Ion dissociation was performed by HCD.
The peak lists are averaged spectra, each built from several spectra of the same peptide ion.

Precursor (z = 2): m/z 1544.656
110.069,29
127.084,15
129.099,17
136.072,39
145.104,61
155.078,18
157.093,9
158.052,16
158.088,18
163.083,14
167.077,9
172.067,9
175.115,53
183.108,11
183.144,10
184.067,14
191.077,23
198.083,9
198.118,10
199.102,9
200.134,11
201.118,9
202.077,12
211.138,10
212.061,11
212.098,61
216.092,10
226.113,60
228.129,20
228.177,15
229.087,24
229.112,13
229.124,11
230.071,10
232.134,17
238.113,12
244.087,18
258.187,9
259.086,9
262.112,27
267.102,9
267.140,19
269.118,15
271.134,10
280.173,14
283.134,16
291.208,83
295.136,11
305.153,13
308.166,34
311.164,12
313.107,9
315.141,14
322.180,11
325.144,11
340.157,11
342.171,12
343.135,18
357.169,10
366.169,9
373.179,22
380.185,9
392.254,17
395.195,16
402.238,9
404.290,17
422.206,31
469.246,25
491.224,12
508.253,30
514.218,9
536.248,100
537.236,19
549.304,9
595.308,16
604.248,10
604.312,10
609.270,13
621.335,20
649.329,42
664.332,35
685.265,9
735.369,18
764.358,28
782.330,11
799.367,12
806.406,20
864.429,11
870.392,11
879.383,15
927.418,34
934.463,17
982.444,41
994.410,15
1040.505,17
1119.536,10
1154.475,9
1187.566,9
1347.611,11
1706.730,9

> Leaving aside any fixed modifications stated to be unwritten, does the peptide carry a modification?
Yes, it bears an iTRAQ 4-plex tag on the N-terminus, carbamidomethylation on C8 and carbamidomethylation on C14.

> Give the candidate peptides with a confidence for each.
[iTRAQ4plex]-YNNLDDDC[Carbamidomethyl]IDETEC[Carbamidomethyl]FLGANSEFFR
Probability: 99%

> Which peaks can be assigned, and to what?
y1 +R at 175.115, y2 +F at 322.180, y3 +F at 469.246, y6 +NSE at 799.367, y7 +A at 870.392, y8 +G at 927.418, y9 +L at 1040.505, y10 +F at 1187.566, y11 +C[Carbamidomethyl] at 1347.611, y14 +ETE at 1706.730, b1 +[iTRAQ4plex]-Y at 308.166, b2 +N at 422.206, b3 +N at 536.248, b4 +L at 649.329, b5 +D at 764.358, b6 +D at 879.383, b7 +D at 994.410, y1-NH3 at 158.088, y2-NH3 at 305.153, y6-NH3 at 782.330, a1 at 280.173, a3 at 508.253, a4 at 621.335, internal NNL at 342.171, immonium Y at 136.072, tag ion at 145.104